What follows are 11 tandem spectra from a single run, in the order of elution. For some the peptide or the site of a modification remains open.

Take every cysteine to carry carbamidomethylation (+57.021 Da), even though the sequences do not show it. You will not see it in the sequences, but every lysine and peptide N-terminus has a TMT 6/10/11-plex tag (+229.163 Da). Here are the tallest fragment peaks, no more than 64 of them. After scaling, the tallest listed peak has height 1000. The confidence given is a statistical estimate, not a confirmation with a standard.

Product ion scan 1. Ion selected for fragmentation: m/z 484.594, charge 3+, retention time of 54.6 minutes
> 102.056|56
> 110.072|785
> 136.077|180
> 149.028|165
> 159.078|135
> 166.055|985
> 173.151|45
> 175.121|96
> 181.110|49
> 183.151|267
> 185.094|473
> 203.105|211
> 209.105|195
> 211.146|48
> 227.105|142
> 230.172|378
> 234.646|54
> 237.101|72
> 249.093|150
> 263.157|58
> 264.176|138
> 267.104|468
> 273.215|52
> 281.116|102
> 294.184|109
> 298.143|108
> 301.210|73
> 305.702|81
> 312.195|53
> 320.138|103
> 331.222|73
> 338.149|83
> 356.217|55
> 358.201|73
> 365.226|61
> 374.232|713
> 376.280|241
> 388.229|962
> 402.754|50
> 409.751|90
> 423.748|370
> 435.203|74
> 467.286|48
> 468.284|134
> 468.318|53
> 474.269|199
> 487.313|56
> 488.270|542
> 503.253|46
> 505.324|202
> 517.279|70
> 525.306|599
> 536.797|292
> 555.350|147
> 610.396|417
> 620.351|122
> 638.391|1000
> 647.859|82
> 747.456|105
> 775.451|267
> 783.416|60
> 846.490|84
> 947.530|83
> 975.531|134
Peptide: THGIHAEPITM[+15.9949], probability 99%
Modifications: oxidation on M11; Molecular formula: C60[13C]4H103N16[15N]O19S; Explained intensity: 70%; Bond coverage: 10 of 10; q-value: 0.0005; Protein: Adenylosuccinate lyase (Dhaf_1473, B8FP00); Residues whose order the peaks leave open: none
Ions assigned:
* 102.056 = imm E
* 110.072 = imm H
* 166.055 = y(1)
* 181.110 = internal HA-CO
* 183.151 = internal PI-CO
* 203.105 = y(2)-CH4SO
* 209.105 = internal HA
* 211.146 = internal PI
* 227.105 = internal EP
* 230.172 = tag ion
* 234.646 = b(2)^2
* 249.093 = y(2)-H2O
* 263.157 = b(3)^2
* 267.104 = y(2)
* 294.184 = internal PIT-H2O
* 298.143 = internal AEP
* 312.195 = internal PIT
* 320.138 = internal HAE-H2O
* 331.222 = b(1)
* 338.149 = internal HAE
* 388.229 = b(5)^2
* 423.748 = b(6)^2
* 435.203 = internal HAEP
* 468.284 = b(2)
* 488.270 = b(7)^2
* 525.306 = b(3)
* 536.797 = b(8)^2
* 610.396 = a(4)
* 638.391 = b(4)
* 747.456 = a(5)
* 775.451 = b(5)
* 846.490 = b(6)
* 975.531 = b(7)

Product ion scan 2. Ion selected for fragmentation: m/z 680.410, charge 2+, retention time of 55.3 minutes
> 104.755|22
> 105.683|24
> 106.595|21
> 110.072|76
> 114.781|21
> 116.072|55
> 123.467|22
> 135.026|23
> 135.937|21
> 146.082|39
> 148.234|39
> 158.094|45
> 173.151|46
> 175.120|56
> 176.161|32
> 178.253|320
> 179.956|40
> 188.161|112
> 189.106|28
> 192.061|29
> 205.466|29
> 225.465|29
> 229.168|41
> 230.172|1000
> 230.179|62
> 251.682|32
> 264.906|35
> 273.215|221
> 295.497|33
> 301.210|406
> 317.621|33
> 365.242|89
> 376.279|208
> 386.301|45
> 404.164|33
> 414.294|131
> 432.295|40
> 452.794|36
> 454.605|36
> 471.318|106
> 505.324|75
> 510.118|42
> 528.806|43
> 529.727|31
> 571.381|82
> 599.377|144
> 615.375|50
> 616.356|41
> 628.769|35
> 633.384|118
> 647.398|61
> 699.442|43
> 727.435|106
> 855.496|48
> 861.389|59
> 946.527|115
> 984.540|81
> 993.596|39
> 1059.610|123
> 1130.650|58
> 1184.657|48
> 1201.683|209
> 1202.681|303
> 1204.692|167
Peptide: ALGQQQEK, probability 99%
Modifications: only the fixed ones; Molecular formula: C53[13C]8H104N14[15N]2O18; Explained intensity: 54%; Bond coverage: 7 of 7; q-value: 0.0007; Protein: Transcriptional regulator, XRE family (Dhaf_3128, B8G090); Residues whose order the peaks leave open: none
Ions assigned:
* 230.172 = tag ion
* 273.215 = a(1)
* 301.210 = b(1)
* 376.279 = y(1)
* 386.301 = a(2)
* 414.294 = b(2)
* 471.318 = b(3)
* 505.324 = y(2)
* 571.381 = a(4)
* 599.377 = b(4)
* 615.375 = y(3)-H2O
* 616.356 = y(3)-NH3
* 633.384 = y(3)
* 699.442 = a(5)
* 727.435 = b(5)
* 855.496 = b(6)
* 946.527 = y(6)
* 984.540 = b(7)
* 1059.610 = y(7)

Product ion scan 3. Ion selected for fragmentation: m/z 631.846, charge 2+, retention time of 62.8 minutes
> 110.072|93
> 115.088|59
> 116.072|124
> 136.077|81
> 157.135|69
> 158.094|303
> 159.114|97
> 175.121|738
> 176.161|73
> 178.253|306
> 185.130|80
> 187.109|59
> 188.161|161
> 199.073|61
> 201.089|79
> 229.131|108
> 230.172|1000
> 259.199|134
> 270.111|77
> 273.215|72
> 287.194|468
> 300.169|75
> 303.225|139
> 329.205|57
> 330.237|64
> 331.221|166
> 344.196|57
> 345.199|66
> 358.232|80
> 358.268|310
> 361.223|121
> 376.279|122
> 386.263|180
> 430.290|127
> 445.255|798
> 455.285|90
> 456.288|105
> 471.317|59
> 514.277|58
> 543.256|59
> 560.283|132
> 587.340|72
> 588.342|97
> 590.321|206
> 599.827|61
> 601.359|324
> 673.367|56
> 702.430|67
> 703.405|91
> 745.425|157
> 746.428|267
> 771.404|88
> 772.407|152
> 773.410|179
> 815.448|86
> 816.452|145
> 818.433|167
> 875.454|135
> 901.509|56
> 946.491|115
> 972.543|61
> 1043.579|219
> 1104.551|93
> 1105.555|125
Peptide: TVCLN[+0.9840]GAAAR, probability 99%
Modifications: deamidation on N5; Molecular formula: C49[13C]4H92N15[15N]O17S; Explained intensity: 44%; Bond coverage: 8 of 9; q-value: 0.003; Protein: Aspartate 1-decarboxylase (panD, B8FZE1); Residues whose order the peaks leave open: none
Ions assigned:
* 158.094 = y(1)-NH3
* 175.121 = y(1)
* 229.131 = y(2)-NH3
* 230.172 = tag ion
* 300.169 = y(3)-NH3
* 303.225 = a(1)
* 331.221 = b(1)
* 430.290 = b(2)
* 445.255 = y(5)
* 543.256 = y(6)-NH3
* 560.283 = y(6)
* 590.321 = b(3)
* 673.367 = y(7)
* 703.405 = b(4)
* 818.433 = b(5)
* 875.454 = b(6)
* 946.491 = b(7)

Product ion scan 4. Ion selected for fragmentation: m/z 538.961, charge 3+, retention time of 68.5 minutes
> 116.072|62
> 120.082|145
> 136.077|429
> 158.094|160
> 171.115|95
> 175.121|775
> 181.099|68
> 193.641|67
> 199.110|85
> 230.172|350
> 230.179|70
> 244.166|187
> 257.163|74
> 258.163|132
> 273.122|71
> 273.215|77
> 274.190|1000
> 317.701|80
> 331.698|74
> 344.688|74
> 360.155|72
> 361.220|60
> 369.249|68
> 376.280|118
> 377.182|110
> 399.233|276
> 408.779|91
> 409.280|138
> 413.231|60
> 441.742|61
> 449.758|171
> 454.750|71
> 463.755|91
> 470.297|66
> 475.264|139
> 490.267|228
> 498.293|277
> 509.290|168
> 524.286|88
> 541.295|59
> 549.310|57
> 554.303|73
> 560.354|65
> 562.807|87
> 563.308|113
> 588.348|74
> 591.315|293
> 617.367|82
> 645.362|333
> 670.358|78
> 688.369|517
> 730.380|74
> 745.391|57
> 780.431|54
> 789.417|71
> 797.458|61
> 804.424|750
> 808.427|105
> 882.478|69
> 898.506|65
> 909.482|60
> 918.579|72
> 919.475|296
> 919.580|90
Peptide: REFYTPTLSDR isolated at M+1, probability 99%
Modifications: only the fixed ones; Molecular formula: C69[13C]4H113N18[15N]O22; Explained intensity: 50%; Bond coverage: 9 of 10; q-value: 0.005; Protein: Glycine betaine methyltransferase (mtgB, Q24SP7); Residues whose order the peaks leave open: S9-D10
Ions assigned:
* 120.082 = imm F
* 136.077 = imm Y
* 158.094 = y(1)-NH3
* 171.115 = internal TP-CO
* 175.121 = y(1)
* 181.099 = internal TP-H2O
* 193.641 = b(1)^2
* 199.110 = internal TP
* 230.172 = tag ion
* 258.163 = b(2)^2
* 273.122 = y(2)-NH3
* 331.698 = b(3)^2
* 344.688 = y(6)^2
* 360.155 = y(3)-NH3
* 377.182 = y(3)
* 413.231 = b(4)^2
* 454.750 = b(5)-H2O^2
* 463.755 = b(5)^2
* 490.267 = y(4)
* 498.293 = b(2)-NH3
* 562.807 = b(7)^2
* 563.308 = b(7)^2 M+1
* 591.315 = y(5)
* 645.362 = b(3)-NH3
* 670.358 = y(6)-H2O
* 688.369 = y(6)
* 789.417 = y(7)
* 808.427 = b(4)-NH3
* 909.482 = b(5)-NH3

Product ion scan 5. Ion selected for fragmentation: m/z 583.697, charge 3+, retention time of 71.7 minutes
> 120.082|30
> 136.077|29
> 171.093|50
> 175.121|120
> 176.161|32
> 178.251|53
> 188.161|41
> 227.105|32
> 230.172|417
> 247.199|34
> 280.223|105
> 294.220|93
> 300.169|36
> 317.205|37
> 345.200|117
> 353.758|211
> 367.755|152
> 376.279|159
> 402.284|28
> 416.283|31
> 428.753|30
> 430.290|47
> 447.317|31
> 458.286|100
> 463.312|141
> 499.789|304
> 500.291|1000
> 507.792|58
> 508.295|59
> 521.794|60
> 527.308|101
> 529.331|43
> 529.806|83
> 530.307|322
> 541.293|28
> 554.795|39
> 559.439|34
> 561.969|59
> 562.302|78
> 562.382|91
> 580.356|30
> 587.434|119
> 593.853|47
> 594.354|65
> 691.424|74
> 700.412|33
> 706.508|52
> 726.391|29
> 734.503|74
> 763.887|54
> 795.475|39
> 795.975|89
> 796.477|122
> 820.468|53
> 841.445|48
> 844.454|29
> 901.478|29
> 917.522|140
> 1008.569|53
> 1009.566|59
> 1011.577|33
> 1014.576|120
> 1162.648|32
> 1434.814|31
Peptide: KFPPEEVSK isolated at M+1, probability 99%
Modifications: only the fixed ones; Molecular formula: C73[13C]12H137N14[15N]3O21; Explained intensity: 34%; Bond coverage: 8 of 8; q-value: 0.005; Protein: Formate dehydrogenase, alpha subunit (Dhaf_1398, B8FNS9); Residues whose order the peaks leave open: none
Ions assigned:
* 120.082 = imm F
* 230.172 = tag ion
* 294.220 = b(1)^2
* 367.755 = b(2)^2
* 376.279 = y(1)
* 416.283 = b(3)^2
* 463.312 = y(2)
* 507.792 = y(7)^2
* 508.295 = y(7)^2 M+1
* 529.331 = b(5)^2
* 559.439 = a(1)
* 562.382 = y(3)
* 587.434 = b(1)
* 593.853 = b(6)^2
* 594.354 = b(6)^2 M+1
* 691.424 = y(4)
* 706.508 = a(2)
* 734.503 = b(2)
* 820.468 = y(5)
* 917.522 = y(6)
* 1014.576 = y(7)

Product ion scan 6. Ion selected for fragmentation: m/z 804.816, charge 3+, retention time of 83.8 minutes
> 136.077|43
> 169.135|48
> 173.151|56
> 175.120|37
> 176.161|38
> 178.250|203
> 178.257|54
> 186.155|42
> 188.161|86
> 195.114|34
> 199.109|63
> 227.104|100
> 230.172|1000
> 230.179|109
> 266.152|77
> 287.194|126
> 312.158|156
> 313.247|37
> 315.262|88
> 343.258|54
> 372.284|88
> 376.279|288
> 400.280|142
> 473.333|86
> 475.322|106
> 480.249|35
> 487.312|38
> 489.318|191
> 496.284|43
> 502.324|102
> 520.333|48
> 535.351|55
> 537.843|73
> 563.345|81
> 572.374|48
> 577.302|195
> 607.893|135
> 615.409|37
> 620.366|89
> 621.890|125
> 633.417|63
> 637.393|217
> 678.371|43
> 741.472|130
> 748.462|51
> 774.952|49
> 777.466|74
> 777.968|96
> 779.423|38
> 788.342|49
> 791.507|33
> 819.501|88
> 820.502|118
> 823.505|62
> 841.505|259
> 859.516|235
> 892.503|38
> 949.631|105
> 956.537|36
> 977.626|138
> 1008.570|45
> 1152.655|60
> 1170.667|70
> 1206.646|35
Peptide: no peptide assigned

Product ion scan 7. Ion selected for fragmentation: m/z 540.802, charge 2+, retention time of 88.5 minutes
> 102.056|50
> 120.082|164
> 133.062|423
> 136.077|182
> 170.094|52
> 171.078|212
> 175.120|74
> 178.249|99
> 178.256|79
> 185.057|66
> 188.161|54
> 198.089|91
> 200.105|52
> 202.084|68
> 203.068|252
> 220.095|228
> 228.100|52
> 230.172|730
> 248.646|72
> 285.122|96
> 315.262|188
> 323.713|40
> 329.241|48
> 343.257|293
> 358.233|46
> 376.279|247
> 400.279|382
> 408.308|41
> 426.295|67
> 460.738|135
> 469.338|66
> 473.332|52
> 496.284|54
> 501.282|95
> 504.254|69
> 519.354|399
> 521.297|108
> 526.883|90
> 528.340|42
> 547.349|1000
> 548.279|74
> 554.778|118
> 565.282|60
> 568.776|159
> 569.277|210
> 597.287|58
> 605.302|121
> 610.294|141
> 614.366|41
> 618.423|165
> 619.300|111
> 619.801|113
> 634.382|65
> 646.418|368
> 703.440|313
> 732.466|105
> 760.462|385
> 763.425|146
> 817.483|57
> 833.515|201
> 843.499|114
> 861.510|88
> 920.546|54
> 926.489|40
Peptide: LGFVGGTSN, probability 99%
Modifications: only the fixed ones; Molecular formula: C45[13C]4H78N11[15N]O15; Explained intensity: 59%; Bond coverage: 8 of 8; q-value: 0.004; Protein: Urocanate reductase (Dhaf_3960, B8FSI5); Residues whose order the peaks leave open: none
Ions assigned:
* 120.082 = imm F
* 133.062 = y(1)
* 202.084 = y(2)-H2O
* 203.068 = y(2)-NH3
* 220.095 = y(2)
* 230.172 = tag ion
* 315.262 = a(1)
* 343.257 = b(1)
* 400.279 = b(2)
* 519.354 = a(3)
* 547.349 = b(3)
* 618.423 = a(4)
* 646.418 = b(4)
* 703.440 = b(5)
* 732.466 = a(6)
* 760.462 = b(6)
* 833.515 = a(7)
* 843.499 = b(7)-H2O
* 861.510 = b(7)

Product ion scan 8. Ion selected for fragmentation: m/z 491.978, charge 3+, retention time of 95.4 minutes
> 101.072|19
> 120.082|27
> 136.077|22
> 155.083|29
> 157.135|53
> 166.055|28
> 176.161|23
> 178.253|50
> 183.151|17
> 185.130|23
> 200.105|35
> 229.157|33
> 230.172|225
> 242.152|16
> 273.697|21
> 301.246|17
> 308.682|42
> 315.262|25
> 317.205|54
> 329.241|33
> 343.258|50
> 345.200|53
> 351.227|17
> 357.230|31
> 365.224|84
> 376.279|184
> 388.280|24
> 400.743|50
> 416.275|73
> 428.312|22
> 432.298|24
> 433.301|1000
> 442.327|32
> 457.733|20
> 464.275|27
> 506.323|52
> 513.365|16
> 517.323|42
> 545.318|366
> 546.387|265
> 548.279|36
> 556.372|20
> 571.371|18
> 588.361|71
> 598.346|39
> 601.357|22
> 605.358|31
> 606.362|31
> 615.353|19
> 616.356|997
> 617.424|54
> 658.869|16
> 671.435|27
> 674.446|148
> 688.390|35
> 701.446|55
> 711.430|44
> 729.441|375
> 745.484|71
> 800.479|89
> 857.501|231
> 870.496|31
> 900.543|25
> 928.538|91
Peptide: SVEAIAGALGK, probability 99%
Modifications: only the fixed ones; Molecular formula: C60[13C]8H118N14[15N]2O19; Explained intensity: 81%; Bond coverage: 10 of 10; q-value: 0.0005; Protein: Carbon monoxide dehydrogenase (Dhaf_0882, B8FX59); Residues whose order the peaks leave open: none
Ions assigned:
* 157.135 = internal AI-CO
* 185.130 = internal AI
* 200.105 = internal AGA
* 230.172 = tag ion
* 242.152 = internal IAG
* 273.697 = y(3)^2
* 317.205 = b(1)
* 376.279 = y(1)
* 388.280 = a(2)
* 416.275 = b(2)
* 433.301 = y(2)
* 517.323 = a(3)
* 545.318 = b(3)
* 546.387 = y(3)
* 588.361 = a(4)
* 598.346 = b(4)-H2O
* 616.356 = b(4)
* 617.424 = y(4)
* 674.446 = y(5)
* 701.446 = a(5)
* 711.430 = b(5)-H2O
* 729.441 = b(5)
* 745.484 = y(6)
* 800.479 = b(6)
* 857.501 = b(7)
* 900.543 = a(8)
* 928.538 = b(8)

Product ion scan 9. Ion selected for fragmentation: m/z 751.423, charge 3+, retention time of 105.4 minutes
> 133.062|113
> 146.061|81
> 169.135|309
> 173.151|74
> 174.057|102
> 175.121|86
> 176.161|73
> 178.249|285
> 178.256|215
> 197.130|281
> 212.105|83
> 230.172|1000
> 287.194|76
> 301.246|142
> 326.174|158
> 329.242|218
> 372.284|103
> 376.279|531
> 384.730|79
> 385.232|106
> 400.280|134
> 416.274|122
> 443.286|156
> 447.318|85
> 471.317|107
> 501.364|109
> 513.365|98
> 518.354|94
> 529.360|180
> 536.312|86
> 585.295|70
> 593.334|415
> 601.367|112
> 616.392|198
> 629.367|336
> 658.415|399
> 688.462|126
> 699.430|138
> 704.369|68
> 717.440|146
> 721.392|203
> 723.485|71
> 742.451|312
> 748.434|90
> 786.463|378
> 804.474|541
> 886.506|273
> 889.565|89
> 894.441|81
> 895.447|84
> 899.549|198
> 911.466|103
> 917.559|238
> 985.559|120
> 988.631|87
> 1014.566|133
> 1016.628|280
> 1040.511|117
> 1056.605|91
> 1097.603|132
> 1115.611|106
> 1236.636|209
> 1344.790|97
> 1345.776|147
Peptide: VSISTSLVPVEW[+3.9949]QGCK, probability 90%
Modifications: oxidation to kynurenine on W12; Molecular formula: C94[13C]8H168N22[15N]2O30S; Explained intensity: 58%; Bond coverage: 14 of 15; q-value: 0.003; Protein: Elongation factor G (Dhaf_2972, B8FYS2); Residues whose order the peaks leave open: P9-V10
Ions assigned:
* 169.135 = internal VP-CO
* 197.130 = internal VP
* 230.172 = tag ion
* 301.246 = a(1)
* 326.174 = internal PVE
* 329.242 = b(1)
* 376.279 = y(1)
* 416.274 = b(2)
* 501.364 = a(3)
* 529.360 = b(3)
* 536.312 = y(2)
* 593.334 = y(3)
* 616.392 = b(4)
* 699.430 = b(5)-H2O
* 704.369 = y(4)-NH3
* 717.440 = b(5)
* 721.392 = y(4)
* 786.463 = b(6)-H2O
* 804.474 = b(6)
* 889.565 = a(7)
* 894.441 = y(5)-NH3
* 895.447 = y(5)-NH3 M+1
* 899.549 = b(7)-H2O
* 911.466 = y(5)
* 917.559 = b(7)
* 988.631 = a(8)
* 1016.628 = b(8)
* 1040.511 = y(6)
* 1236.636 = y(8)

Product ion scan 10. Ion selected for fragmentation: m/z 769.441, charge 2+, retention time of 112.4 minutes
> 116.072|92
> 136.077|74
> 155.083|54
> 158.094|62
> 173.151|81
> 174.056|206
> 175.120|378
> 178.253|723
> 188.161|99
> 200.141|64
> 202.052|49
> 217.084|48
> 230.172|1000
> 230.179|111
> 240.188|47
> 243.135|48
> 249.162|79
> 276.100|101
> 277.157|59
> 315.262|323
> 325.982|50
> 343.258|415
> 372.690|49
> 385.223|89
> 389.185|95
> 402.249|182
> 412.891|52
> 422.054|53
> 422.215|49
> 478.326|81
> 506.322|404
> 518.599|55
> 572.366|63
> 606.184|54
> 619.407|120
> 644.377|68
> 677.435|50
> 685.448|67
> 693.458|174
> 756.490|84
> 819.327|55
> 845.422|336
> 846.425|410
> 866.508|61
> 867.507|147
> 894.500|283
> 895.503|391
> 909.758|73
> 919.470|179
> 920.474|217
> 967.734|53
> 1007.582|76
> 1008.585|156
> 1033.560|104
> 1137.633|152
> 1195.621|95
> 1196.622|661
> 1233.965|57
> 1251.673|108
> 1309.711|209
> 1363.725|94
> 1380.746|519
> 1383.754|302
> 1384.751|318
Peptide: IYLGW[+31.9898]LENIR, probability 90%
Modifications: dioxidation on W5; Molecular formula: C69[13C]4H113N16[15N]O19; Explained intensity: 39%; Bond coverage: 7 of 9; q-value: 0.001; Protein: Valine--tRNA ligase (valS, B8FVG4); Residues whose order the peaks leave open: G4-W5, N8-I9
Ions assigned:
* 136.077 = imm Y
* 158.094 = y(1)-NH3
* 175.120 = y(1)
* 230.172 = tag ion
* 315.262 = a(1)
* 343.258 = b(1)
* 385.223 = y(3)-NH3
* 389.185 = internal LGW[+31.9898]
* 402.249 = y(3)
* 478.326 = a(2)
* 506.322 = b(2)
* 619.407 = b(3)
* 644.377 = y(5)
* 845.422 = y(6)-NH3
* 866.508 = a(5)
* 894.500 = b(5)
* 919.470 = y(7)
* 1007.582 = b(6)
* 1195.621 = y(9)

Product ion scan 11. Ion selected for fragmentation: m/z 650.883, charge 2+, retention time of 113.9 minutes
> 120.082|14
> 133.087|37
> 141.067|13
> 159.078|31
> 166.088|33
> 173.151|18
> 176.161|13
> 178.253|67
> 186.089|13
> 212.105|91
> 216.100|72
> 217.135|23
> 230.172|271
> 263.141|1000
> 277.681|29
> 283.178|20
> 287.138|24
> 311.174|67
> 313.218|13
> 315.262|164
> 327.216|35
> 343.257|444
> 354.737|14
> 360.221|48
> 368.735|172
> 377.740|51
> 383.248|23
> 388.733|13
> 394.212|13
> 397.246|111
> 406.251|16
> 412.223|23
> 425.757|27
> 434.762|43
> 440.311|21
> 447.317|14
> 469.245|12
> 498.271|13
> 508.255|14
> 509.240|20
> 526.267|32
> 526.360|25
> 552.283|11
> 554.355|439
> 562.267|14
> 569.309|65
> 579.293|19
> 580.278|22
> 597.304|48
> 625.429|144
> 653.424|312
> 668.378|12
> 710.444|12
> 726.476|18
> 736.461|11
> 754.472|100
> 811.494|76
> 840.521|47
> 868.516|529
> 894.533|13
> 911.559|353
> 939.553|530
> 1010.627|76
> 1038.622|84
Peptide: LPNVTGGAVPF, probability 99%
Modifications: only the fixed ones; Molecular formula: C58[13C]4H98N13[15N]O16; Explained intensity: 83%; Bond coverage: 10 of 10; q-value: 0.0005; Protein: Band 7 protein (Dhaf_0815, B8FWZ2); Residues whose order the peaks leave open: none
Ions assigned:
* 120.082 = imm F
* 141.067 = internal TG-H2O
* 159.078 = internal TG
* 166.088 = y(1)
* 186.089 = internal GGA
* 212.105 = internal PN
* 216.100 = internal TGG
* 230.172 = tag ion
* 263.141 = y(2)
* 287.138 = internal TGGA
* 311.174 = internal PNV
* 315.262 = a(1)
* 343.257 = b(1)
* 412.223 = internal PNVT
* 440.311 = b(2)
* 469.245 = internal PNVTG
* 526.267 = internal PNVTGG
* 526.360 = a(3)
* 554.355 = b(3)
* 625.429 = a(4)
* 653.424 = b(4)
* 726.476 = a(5)
* 736.461 = b(5)-H2O
* 754.472 = b(5)
* 811.494 = b(6)
* 840.521 = a(7)
* 868.516 = b(7)
* 911.559 = a(8)
* 939.553 = b(8)
* 1010.627 = a(9)
* 1038.622 = b(9)

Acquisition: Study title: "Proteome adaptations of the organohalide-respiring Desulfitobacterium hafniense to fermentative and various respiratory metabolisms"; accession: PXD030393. Species sampled: Desulfitobacterium hafniense DCB-2. Desulfitobacterium hafniense strain DCB-2 was grown in six conditions (pyruvate fermentation and five respiratory combinations of electron donors: pyruvate, lactate, H2; and acceptors: fumarate, the organohalide 3-chloro-4-hydroxyphenylacetate) to identify proteins linked to each energy metabolism. Triplicate cultures (18 samples) were split over two TMT10plex sets with a pooled bridge channel, each set fractionated into 12 OFF-Gel fractions. Recorded for this sample: strain: DCB-2; material: cells; extract: OFF-Gel peptide fraction; fraction: 07. Cleavage enzyme: trypsin. Fragmentation was carried out by HCD, with Orbitrap Fusion Lumos as the instrument.